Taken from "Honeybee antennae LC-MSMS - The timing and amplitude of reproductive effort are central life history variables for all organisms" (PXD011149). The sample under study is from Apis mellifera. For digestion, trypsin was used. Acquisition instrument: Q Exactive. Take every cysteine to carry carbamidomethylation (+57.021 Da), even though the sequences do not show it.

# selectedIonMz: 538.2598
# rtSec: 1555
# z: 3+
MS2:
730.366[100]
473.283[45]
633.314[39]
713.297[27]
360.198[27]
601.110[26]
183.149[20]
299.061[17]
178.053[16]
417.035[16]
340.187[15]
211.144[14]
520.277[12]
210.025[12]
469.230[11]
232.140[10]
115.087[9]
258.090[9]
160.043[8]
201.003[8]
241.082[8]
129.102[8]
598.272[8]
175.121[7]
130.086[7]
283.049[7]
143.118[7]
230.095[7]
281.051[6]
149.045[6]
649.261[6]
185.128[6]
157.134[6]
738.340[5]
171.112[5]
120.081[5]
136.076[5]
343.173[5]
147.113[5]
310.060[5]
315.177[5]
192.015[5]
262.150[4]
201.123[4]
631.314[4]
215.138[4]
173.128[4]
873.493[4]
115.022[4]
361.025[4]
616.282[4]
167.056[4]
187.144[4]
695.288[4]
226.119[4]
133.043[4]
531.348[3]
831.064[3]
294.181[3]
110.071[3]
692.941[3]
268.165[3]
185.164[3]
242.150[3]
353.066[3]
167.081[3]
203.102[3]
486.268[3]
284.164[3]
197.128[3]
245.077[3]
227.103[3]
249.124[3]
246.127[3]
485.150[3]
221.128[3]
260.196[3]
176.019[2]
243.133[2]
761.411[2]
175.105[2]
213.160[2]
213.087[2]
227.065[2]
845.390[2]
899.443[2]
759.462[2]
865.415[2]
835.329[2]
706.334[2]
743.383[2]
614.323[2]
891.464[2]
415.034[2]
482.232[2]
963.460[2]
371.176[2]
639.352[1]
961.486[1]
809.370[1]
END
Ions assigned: 175.121 [y1], 232.140 [y2], 360.198 [y3], 473.283 [y4], 633.314 [y5], 730.366 [y6], 845.390 [y7], 171.112 [b2], 268.165 [b3], 343.173 [y3-NH3], 616.282 [y5-NH3], 143.118 [a2], 340.187 [int(PLE)], 371.176 [int(PCI)], 469.230 [int(PLEE)], 598.272 [int(PLEEE)], 713.297 [int(PLEEED)], 133.043 [imm(C(cam))]
Top hit: VAPLEEEDPCIQGR
ID confidence: almost certain, 99%
Modifications: only the fixed ones | Molecular formula: C67H109N19O25S | Theoretical neutral mass: 1611.7563 Da | Error: +0.8 ppm | Cleavages seen: 9 of 13 | Precursor neutral mass: 1611.758 Da